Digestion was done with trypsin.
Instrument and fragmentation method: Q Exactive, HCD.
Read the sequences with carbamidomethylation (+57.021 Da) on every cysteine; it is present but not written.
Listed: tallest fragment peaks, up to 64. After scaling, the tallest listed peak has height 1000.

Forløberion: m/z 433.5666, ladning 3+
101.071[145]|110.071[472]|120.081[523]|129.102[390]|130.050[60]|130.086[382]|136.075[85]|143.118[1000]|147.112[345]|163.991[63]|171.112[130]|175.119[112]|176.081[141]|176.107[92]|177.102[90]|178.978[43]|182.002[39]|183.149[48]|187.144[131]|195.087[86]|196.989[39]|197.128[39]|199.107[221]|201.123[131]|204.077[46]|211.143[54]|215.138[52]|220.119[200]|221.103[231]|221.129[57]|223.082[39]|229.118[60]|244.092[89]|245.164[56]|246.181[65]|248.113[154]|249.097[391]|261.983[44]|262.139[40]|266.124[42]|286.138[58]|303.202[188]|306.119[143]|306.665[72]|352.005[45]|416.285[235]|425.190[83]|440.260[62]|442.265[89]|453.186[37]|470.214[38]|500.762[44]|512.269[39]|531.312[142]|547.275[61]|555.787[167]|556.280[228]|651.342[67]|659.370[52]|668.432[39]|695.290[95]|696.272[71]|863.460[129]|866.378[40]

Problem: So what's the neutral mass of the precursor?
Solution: 1297.678 Da, found by subtracting 1.00728 from the m/z and multiplying the difference by 3.

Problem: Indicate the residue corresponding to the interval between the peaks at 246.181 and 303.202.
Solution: The distance between the peaks is 57.021, which fits the residue mass of glycine (G), 57.021.

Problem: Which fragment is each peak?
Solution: y1 147.112; y2 246.181; y3 303.202; y4 416.285; y5 531.312; y6 659.370; y8 863.460; y9(2+) 500.762; b2 171.112; y1-H2O 129.102; y1-NH3 130.086; y10-H2O(2+) 555.787; y10-NH3(2+) 556.280; b8-NH3 866.378; a2 143.118; internal-HG 195.087; internal-DI-CO 201.123; internal-DI 229.118; internal-QD 244.092; internal-QH 266.124; internal-DIG 286.138; internal-QHGF 470.214; immonium Q 101.071; immonium H 110.071; immonium F 120.081

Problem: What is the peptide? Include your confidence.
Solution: GIQHGFQDIGVK [99%]

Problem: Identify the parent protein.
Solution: Inosine-5'-monophosphate dehydrogenase (Bm5924, A0A1I9FZY8), residues 464 to 475.

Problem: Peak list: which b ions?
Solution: b2.

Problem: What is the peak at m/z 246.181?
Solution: At m/z 246.181: y2, corresponding to the last 2 residues (VK), charge 1+.

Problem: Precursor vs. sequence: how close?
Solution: The calculated m/z equals 433.5666; accordingly, the error equals +0.1 ppm.